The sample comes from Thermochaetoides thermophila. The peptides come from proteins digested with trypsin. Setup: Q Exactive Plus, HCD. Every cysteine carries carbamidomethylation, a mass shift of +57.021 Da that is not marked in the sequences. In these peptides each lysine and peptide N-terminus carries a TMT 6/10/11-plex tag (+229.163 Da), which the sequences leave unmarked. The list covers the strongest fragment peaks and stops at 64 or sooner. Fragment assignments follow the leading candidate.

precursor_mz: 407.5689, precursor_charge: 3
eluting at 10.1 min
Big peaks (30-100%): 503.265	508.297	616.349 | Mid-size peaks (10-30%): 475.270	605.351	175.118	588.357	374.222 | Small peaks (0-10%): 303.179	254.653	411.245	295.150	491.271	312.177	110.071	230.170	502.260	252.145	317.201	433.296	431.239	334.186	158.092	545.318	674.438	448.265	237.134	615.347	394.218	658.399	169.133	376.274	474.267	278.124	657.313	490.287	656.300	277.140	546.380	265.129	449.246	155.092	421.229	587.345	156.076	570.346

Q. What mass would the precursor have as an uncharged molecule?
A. Multiplying (m/z − 1.00728) by 3 gives a neutral mass of 1219.685 Da.

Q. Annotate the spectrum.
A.
110.071 → imm H
158.092 → y(1)-NH3
175.118 → y(1)
230.170 → tag ion
237.134 → int. VH
254.653 → y(4)(2+)
295.150 → y(2)-NH3
303.179 → y(5)(2+)
312.177 → y(2)
317.201 → b(1)
334.186 → int. PVH
374.222 → b(2)
394.218 → y(3)-NH3
411.245 → y(3)
431.239 → int. PPVH
475.270 → a(3)
490.287 → y(4)-H2O
491.271 → y(4)-NH3
503.265 → b(3)
508.297 → y(4)
588.357 → a(4)
605.351 → y(5)
616.349 → b(4)

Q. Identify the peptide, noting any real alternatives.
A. {"SGELPPVHR": "99%"}